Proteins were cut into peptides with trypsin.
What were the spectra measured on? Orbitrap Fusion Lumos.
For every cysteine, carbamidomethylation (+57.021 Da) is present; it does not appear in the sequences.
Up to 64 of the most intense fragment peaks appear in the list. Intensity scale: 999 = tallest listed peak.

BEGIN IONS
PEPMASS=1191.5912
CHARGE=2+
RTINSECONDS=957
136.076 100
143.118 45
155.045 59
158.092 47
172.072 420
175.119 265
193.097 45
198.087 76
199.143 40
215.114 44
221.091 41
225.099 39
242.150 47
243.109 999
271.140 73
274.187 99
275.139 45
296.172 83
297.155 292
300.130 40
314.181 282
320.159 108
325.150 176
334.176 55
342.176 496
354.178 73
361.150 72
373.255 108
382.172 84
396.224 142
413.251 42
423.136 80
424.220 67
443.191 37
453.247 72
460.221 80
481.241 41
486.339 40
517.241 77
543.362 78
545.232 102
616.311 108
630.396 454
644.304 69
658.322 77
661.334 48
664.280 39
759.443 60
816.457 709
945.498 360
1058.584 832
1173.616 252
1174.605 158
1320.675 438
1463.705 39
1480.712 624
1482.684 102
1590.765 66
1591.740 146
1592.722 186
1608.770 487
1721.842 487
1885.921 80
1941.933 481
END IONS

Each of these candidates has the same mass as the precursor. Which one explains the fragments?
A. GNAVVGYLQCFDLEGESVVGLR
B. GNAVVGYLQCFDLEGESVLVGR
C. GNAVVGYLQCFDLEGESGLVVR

GNAVVGYLQCFDLEGESGLVVR, candidate C. Matched b and y ions by option: 17 for A, 17 for B and 20 for C.

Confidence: 0.99
Annotated peaks:
ion	m/z
immonium Y	136.08
b2-NH3	155.05
y1-NH3	158.09
b2	172.07
y1	175.12
int GY-CO	193.10
int VV	199.14
a3	215.11
int GY	221.09
b3-H2O	225.10
int LQ	242.15
b3	243.11
y2	274.19
a4	314.18
int VGY	320.16
b4-NH3	325.15
int GYL	334.18
b4	342.18
y3	373.26
int CFD	423.14
b5-NH3	424.22
b6-NH3	481.24
y4	486.34
y5	543.36
y6	630.40
b7-NH3	644.30
b7	661.33
y7	759.44
y8	816.46
y9	945.50
y10	1058.58
y11	1173.62
y12	1320.68
y13	1480.71
y14-H2O	1590.77
y14-NH3	1591.74
y14	1608.77
y15	1721.84
y17	1941.93